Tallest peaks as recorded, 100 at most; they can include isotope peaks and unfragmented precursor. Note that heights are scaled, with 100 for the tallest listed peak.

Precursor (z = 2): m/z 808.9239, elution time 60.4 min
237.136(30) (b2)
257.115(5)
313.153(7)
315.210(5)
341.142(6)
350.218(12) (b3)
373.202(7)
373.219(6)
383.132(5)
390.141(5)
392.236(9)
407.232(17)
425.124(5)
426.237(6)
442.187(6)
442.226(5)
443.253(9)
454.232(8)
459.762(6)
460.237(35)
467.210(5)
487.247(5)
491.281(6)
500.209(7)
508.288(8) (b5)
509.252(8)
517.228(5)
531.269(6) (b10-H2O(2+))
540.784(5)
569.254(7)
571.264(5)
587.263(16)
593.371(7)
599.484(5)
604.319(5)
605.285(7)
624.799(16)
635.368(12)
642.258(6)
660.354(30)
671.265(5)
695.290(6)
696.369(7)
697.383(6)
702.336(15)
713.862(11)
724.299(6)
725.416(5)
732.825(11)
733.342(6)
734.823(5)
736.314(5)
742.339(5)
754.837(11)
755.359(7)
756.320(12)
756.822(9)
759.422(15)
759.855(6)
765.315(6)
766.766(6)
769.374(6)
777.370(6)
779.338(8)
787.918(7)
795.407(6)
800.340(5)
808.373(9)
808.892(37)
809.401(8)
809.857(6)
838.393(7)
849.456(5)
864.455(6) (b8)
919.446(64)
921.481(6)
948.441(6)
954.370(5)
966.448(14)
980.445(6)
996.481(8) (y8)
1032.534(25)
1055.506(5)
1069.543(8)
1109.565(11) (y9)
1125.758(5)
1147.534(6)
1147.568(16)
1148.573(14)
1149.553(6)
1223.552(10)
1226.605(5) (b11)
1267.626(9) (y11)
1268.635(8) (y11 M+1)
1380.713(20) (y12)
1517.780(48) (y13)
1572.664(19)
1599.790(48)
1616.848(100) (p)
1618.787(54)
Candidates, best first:
* VHLSAINENTFLMK: good, 90%
Calculated monoisotopic mass: 1615.8392 Da
Precursor mass error: -3.7 ppm
Precursor neutral mass: 1615.833 Da
Looks chimeric with: AGETLDIC[+57.0215]VTVSPEK, 2+, precursor 809.90. Ions: 460.24 (y4), 587.26 (b6), 660.35 (y6), 759.42 (y7), 1032.53 (y9), 1147.57 (y10)

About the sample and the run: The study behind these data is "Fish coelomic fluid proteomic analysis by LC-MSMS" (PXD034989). Enzyme used for proteolysis: trypsin. MS used: timsTOF Pro.